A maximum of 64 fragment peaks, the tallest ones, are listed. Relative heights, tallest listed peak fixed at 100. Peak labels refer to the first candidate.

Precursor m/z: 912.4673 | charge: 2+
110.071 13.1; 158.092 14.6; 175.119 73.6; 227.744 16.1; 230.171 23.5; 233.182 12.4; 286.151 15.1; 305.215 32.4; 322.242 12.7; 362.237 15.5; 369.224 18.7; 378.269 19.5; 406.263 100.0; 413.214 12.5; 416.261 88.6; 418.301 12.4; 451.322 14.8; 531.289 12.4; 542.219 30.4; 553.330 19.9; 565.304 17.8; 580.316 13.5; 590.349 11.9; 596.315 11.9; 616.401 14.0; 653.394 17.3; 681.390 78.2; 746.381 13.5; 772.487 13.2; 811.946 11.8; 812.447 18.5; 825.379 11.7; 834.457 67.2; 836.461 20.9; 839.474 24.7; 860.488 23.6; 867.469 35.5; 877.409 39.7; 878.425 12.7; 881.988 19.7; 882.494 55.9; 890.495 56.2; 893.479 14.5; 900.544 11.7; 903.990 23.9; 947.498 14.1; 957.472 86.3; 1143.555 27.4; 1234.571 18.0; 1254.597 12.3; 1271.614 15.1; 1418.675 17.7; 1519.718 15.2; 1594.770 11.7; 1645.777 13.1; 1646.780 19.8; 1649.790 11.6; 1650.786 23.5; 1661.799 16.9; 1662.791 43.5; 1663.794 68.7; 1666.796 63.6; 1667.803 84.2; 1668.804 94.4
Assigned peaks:
* 406.26 = b1
* 416.26 = y3
* 957.47 = y8
* 681.39 = b3
* 175.12 = y1
* 867.47 = b4
* 305.22 = intact tag
* 542.22 = int. PNSQD
* 1143.56 = y9
* 839.47 = a4
* 553.33 = b2
* 378.27 = a1
* 1418.68 = y11
* 653.39 = a3
* 1271.61 = y10
* 286.15 = y2-NH3
* 158.09 = y1-NH3
* 947.50 = b5-NH3
* 746.38 = y6
* 531.29 = y4
* 1254.60 = y10-NH3
Rank 1: [TMTpro]-TFQWPNSQDIQR
Confidence: 0.99
Alternatives: n/a
Mods: a TMTpro tag on the N-terminus; Mass error: -4.7 ppm; Share of listed intensity explained: 40%; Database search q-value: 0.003; Observed mass: 1822.920 Da; Residues the ladder does not order: P5-N6, S7-Q8, I10-Q11

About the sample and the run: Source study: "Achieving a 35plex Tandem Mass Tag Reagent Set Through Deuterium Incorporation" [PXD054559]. Source species: Homo sapiens. Conditions of this sample: material: cells. The proteins had been digested by trypsin. MS/MS fragmentation: HCD.